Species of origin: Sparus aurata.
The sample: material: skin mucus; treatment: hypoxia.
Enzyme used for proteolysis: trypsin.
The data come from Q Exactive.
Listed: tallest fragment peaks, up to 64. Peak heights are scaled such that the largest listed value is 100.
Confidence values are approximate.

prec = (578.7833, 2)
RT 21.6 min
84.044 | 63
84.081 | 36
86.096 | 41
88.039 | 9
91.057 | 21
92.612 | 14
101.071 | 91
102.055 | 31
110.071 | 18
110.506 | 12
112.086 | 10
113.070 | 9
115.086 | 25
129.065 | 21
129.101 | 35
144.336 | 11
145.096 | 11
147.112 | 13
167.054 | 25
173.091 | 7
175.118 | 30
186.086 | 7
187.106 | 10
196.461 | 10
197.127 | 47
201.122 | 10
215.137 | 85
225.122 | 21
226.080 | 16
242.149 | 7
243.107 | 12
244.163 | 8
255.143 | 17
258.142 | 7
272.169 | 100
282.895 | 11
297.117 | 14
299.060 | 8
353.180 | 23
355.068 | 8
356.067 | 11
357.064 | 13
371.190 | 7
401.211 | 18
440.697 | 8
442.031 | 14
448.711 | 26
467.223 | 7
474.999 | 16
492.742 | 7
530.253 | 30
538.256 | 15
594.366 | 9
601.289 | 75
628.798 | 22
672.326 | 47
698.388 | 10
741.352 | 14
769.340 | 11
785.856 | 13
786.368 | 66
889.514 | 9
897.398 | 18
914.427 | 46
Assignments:
y1+ +R: 175.118
y2+ +P: 272.169
y3+ +E: 401.211
y4+ +E: 530.253
y5+ +A: 601.289
y6+ +A: 672.326
y7+ +N: 786.368
y8+ +Q: 914.427
b3+ +EIQ: 371.190
y2-NH3+: 255.143
y7-NH3+: 769.340
y8-NH3+: 897.398
y8-H2O++: 448.711
b2-H2O+: 225.122
b3-H2O+: 353.180
b4-H2O+: 467.223
b5-H2O+: 538.256
a1+: 102.055
a2+: 215.137
internal NA: 186.086
internal IQ: 242.149
internal QN: 243.107
Imm-E-H2O: 84.044
Imm-L/I: 86.096
Imm-Q: 101.071
Imm-R-NH3: 112.086
Sequence: EIQNAAEEPR - 0.99
Mods: none
Theoretical neutral mass: 1155.5520 Da
Mass error: +0.0 ppm
Share of listed intensity explained: 62%
Backbone bonds with an ion: 8 of 9
Source protein: Ubiquitin carboxyl-terminal hydrolase 47 (USP47, A0A671XKK5)
Position in protein: 15-24
Organism: Sparus aurata